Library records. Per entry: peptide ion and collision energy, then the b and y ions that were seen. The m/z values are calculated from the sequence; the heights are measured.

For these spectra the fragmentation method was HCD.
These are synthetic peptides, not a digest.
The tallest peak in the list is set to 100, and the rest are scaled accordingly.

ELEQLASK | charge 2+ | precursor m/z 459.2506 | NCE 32
147.11:29(y1)  234.14:89(y2)  243.13:14(b2)  273.67:1(y5^2)
305.18:100(y3)  338.19:2(y6^2)  394.73:2(y7^2)  418.27:67(y4)
546.32:41(y5)  675.37:82(y6)  788.45:6(y7)

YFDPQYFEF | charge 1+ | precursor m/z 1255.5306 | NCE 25
295.13:3(y2)  311.14:5(b2)  426.17:16(b3)  442.20:2(y3)
523.22:4(b4)  605.26:7(y4)  651.28:55(b5)  733.32:3(y5)
814.34:99(b6)  830.37:100(y6)  945.40:13(y7)  961.41:72(b7)
1090.45:51(b8)

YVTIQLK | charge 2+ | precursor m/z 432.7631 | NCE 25
147.11:1(y1)  260.20:4(y2)  263.14:18(b2)  301.70:1(y5^2)
351.23:1(y6^2)  364.19:2(b3)  388.26:5(y3)  501.34:6(y4)
602.39:100(y5)  605.33:1(b5)  701.46:14(y6)

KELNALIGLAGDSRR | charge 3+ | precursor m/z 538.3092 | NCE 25
175.12:2(y1)  209.63:15(y3^2)  258.14:2(b2)  331.17:2(y6^2)
371.23:2(b3)  416.23:3(y8^2)  472.77:4(y9^2)  529.31:7(y10^2)
564.83:6(y11^2)  621.85:18(y12^2)  678.39:60(y13^2)  742.91:100(y14^2)
839.50:2(b8)  1195.67:4(b12)

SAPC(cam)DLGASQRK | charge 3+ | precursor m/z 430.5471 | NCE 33
147.11:6(y1)  159.08:50(b2)  216.14:1(y3^2)  256.13:1(b3)
259.66:15(y4^2)  295.17:9(y5^2)  303.21:6(y2)  323.69:11(y6^2)
380.23:20(y7^2)  431.27:13(y3)  437.74:15(y8^2)  517.76:81(y9^2)
518.30:32(y4)  566.28:100(y10^2)  589.34:21(y5)  601.80:1(y11^2)
646.36:77(y6)  759.45:37(y7)  874.47:41(y8)  1034.50:30(y9)

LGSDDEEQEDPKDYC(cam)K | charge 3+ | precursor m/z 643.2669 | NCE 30
147.11:12(y1)  171.11:32(b2)  258.14:6(b3)  307.14:12(y2)
405.69:68(y6^2)  470.21:14(y3)  585.23:12(y4)  591.76:7(y9^2)
656.28:12(y10^2)  720.80:12(y11^2)  778.31:28(y12^2)  810.38:69(y6)
835.83:27(y13^2)  879.34:42(y14^2)  907.85:100(y15^2)  925.41:11(y7)
1054.45:12(y8)  1118.41:8(b10)

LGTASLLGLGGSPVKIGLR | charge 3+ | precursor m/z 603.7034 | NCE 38
171.11:35(b2)  175.12:27(y1)  272.16:27(b3)  288.20:4(y2)
343.20:4(b4)  343.24:3(y6^2)  345.22:31(y3)  391.77:30(y7^2)
430.23:6(b5)  435.28:12(y8^2)  458.31:25(y4)  463.79:4(y9^2)
492.30:50(y10^2)  543.31:5(b6)  548.85:26(y11^2)  577.36:70(y12^2)
586.40:31(y5)  633.90:53(y13^2)  685.47:9(y6)  690.44:8(y14^2)
733.96:14(y15^2)  769.47:5(y16^2)  782.52:75(y7)  848.51:3(y18^2)
869.56:15(y8)  926.58:30(y9)  983.60:100(y10)  1096.68:17(y11)
1153.71:60(y12)  1266.79:16(y13)

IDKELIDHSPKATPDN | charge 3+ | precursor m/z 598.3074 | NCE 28
133.06:100(y1)  229.12:38(b2)  248.09:10(y2)  345.14:82(y3)
357.21:7(b3)  371.69:4(y7^2)  414.23:1(b7^2)  415.21:1(y8^2)
446.19:9(y4)  482.76:41(b8^2)  483.74:26(y9^2)  486.26:18(b4)
526.27:64(b9^2)  541.25:8(y10^2)  597.79:11(y11^2)  638.85:8(b11^2)
645.32:7(y6)  654.33:13(y12^2)  674.37:9(b12^2)  712.42:8(b6)
718.85:31(y13^2)  724.89:64(b13^2)  742.37:60(y7)  773.42:7(b14^2)
782.90:59(y14^2)  827.45:20(b7)  829.41:28(y8)  830.93:93(b15^2)
840.42:69(y15^2)  964.51:4(b8)  966.46:5(y9)  1051.54:3(b9)
1081.49:3(y10)

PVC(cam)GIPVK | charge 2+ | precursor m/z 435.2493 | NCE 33
147.11:45(y1)  197.13:35(b2)  246.18:8(y2)  337.19:2(y6^2)
343.23:100(y3)  357.16:10(b3)  386.72:3(y7^2)  414.18:23(b4)
456.32:5(y4)  513.34:11(y5)  527.26:46(b5)  624.32:16(b6)
673.37:66(y6)  723.39:4(b7)  772.44:34(y7)